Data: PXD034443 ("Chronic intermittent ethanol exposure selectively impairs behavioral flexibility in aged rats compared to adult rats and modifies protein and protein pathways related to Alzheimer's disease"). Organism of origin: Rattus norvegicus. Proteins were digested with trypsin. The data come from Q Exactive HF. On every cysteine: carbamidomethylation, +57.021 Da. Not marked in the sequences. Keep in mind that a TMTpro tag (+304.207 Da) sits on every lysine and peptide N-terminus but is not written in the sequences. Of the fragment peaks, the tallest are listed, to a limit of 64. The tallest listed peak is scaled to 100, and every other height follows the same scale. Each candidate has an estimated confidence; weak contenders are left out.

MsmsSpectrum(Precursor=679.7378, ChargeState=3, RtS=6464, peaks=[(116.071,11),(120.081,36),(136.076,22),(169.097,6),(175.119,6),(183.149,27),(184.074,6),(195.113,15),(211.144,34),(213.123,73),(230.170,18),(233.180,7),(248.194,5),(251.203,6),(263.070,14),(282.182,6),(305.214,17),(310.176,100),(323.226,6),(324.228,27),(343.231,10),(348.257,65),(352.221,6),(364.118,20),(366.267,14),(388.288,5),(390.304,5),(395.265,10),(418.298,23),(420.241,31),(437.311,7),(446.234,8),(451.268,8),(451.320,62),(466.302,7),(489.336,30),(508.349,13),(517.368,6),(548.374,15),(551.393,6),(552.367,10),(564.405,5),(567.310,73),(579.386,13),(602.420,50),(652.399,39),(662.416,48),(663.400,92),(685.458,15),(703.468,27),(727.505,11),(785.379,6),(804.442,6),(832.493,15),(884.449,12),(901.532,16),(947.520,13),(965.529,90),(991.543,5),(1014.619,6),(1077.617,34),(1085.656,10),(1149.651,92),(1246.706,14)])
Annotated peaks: y1 +P at 116.071, y2 +P at 213.123, y3 +P at 310.176, b1 +I at 418.298, b2 +A at 489.336, b3 +L at 602.420, b4 +T at 703.468, b6 +M[+15.9949]D at 965.529, b8 +LA at 1149.651, b9 +P at 1246.706, y2-H2O at 195.113, b4-H2O at 685.458, b5-H2O at 832.493, b6-CH4SO at 901.532, b6-H2O at 947.520, b7-CH4SO at 1014.619, b8-CH4SO at 1085.656, a1 at 390.304, int LAP at 282.182, int PLL at 324.228, int TM[+15.9949]D at 364.118, int LAPL at 395.265, int PLLL at 437.311, int PLLLA at 508.349, int PLLLAA at 579.386, intact tag at 305.214
Proposed peptides: {"IALTM[+15.9949]DLAPLLLAAPPP": "firm"}
Mods: oxidation on M5
Calculated mass: 2036.1916 Da
Error: -0.0 ppm
Explained intensity: 48%
Protein: UPF0598 protein C8orf82 homolog (Q642A4)
Residues: 202-218
Protein's organism: Rattus norvegicus
Neutral mass: 2036.192 Da